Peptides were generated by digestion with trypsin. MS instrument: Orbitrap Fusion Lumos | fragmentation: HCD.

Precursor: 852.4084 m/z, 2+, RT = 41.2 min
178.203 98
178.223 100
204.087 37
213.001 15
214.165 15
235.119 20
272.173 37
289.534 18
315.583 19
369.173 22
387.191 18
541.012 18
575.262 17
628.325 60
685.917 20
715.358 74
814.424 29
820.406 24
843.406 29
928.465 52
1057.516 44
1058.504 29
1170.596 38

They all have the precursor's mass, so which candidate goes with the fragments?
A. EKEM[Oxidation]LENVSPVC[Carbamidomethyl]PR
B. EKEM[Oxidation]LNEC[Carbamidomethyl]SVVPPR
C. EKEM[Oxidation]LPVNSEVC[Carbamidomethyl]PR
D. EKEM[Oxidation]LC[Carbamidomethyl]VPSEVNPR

The peptide is EKEM[Oxidation]LENVSPVC[Carbamidomethyl]PR (A).

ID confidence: 99%
Ion assignments:
- y2 +PR, 272.173
- y5 +PVC[Carbamidomethyl], 628.325
- y6 +S, 715.358
- y7 +V, 814.424
- y8 +N, 928.465
- y9 +E, 1057.516
- y10 +L, 1170.596
- b3 +EKE, 387.191
- b3-H2O, 369.173
- parent-CH4SO++, 820.406
- parent-H2O++, 843.406